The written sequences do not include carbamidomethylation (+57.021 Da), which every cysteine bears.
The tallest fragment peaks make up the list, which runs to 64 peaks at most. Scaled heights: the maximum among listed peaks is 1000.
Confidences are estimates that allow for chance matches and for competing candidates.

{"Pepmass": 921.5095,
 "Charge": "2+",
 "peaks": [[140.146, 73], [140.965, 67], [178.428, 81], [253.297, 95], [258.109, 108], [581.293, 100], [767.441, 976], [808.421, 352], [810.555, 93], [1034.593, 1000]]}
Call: [+42.0106]-M[+15.9949]KTYILLLTLVTCSK
Confidence: low, 60%
Could also be: -
Observed mass: 1841.004 Da
Fragment annotation:
- 808.421: b(6)+
- 1034.593: b(8)+

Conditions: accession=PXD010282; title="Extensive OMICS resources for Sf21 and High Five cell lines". Organisms in this study: Spodoptera frugiperda and Trichoplusia ni. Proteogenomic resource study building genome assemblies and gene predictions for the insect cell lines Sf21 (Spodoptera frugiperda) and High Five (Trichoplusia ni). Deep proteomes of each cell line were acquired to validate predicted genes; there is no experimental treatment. Sample conditions: strain: High Five; material: cells; extract: tryptic peptides, high pH reversed-phase prefractionated; method: MaxQuant Andromeda peak list, HCD FTMS. The protease here was trypsin. Fragments with a clear isotope pattern were recalculated as singly charged ions.